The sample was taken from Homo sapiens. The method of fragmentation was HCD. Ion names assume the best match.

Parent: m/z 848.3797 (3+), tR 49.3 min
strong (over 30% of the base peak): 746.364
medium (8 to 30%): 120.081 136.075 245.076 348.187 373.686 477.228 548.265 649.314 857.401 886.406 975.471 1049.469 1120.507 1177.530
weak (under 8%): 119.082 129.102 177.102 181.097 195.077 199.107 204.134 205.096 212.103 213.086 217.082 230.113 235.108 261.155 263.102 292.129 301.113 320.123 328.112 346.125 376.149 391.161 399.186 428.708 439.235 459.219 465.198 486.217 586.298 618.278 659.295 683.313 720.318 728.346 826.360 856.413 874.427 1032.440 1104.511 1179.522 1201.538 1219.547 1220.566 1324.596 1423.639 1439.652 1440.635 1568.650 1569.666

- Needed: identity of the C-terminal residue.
  Lysine, K.

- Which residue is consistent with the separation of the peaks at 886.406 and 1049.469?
  The residue mass of tyrosine (Y) is 163.063, which matches the gap of 163.063.

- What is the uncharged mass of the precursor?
  The calculation (m/z − 1.00728) × 3 returns 2542.117 Da.

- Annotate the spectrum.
  204.134 = y2, 261.155 = y3, 348.187 = y4, 477.228 = y5, 548.265 = y6, 649.314 = y7, 746.364 = y8, 373.686 = y8(2+), 874.427 = y9, 975.471 = y10, 1104.511 = y11, 1219.547 = y12, 1423.639 = y14, 439.235 = b3, 586.298 = b4, 886.406 = b7, 1049.469 = b8, 1120.507 = b9, 1177.530 = b10, 1324.596 = b11, 720.318 = b12(2+), 1568.650 = b13, 129.102 = y1-H2O, 459.219 = y5-H2O, 230.113 = y5-H2O(2+), 728.346 = y8-H2O, 856.413 = y9-H2O, 857.401 = y9-NH3, 428.708 = y9-H2O(2+), 1201.538 = y12-H2O, 683.313 = b5-NH3, 1032.440 = b8-NH3, 826.360 = b14-H2O(2+), 177.102 = internal GF-CO, 181.097 = internal PT-H2O, 199.107 = internal PT, 205.096 = internal GF, 217.082 = internal ES, 235.108 = internal YA, 245.076 = internal DE, 263.102 = internal FD, 292.129 = internal YAG, 301.113 = internal NGE, 320.123 = internal GFD, 328.112 = internal DET-H2O, 346.125 = internal DET, 391.161 = internal AGFD, 399.186 = internal PTAE, 486.217 = internal PTAES, 120.081 = Imm-F, 136.075 = Imm-Y, 1569.666 = b13 iso1

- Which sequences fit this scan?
  KFYFNGEYAGFDETQPTAESGGK 99%